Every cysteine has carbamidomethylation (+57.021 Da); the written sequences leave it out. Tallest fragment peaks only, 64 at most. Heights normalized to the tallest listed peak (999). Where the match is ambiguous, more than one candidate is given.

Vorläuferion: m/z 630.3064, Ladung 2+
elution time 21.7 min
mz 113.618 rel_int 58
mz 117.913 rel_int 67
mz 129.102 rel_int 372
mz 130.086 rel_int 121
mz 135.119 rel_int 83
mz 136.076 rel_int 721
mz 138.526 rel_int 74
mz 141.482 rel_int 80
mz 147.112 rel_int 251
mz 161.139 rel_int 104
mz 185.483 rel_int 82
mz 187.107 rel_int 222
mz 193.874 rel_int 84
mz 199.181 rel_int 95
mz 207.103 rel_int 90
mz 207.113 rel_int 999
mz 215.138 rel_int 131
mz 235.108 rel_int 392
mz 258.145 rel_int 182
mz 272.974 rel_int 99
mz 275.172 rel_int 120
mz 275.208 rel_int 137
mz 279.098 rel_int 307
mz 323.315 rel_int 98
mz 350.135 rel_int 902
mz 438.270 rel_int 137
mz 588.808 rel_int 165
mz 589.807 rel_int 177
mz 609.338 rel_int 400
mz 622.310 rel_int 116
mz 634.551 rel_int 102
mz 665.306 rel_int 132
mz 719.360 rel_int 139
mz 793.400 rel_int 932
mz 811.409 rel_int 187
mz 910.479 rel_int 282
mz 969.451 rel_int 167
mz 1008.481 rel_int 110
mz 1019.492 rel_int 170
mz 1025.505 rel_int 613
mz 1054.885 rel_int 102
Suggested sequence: AYDVW[Oxidation]GNYKK
ID confidence: 0.90
Could also be: none
Theoretical neutral mass: 1258.5982 Da
Bond coverage: 7 of 9
Protein: Uncharacterized protein (Fjoh_0601, A5FMD1)
Residues: 825-834
Observed mass: 1258.598 Da
Stretches of unproven order: A1-Y2, G6-N7
Peak labels: y1-18 (129.102) | y1-17 (130.086) | Imm-Y (136.076) | y1 (147.112) | a2 (207.113) | b2 (235.108) | y2 (275.208) | internal YD (279.098) | b3 (350.135) | y3 (438.270) | y5 (609.338) | y6 (811.409) | y7 (910.479) | y8-17 (1008.481) | y8 (1025.505)

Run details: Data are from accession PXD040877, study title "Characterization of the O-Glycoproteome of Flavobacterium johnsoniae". Material from Flavobacterium johnsoniae UW101 was analysed. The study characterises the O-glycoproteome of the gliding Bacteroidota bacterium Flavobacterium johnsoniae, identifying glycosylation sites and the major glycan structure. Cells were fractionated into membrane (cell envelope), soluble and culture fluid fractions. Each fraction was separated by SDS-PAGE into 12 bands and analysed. Digestion: trypsin. The spectra were recorded on Orbitrap Fusion Lumos.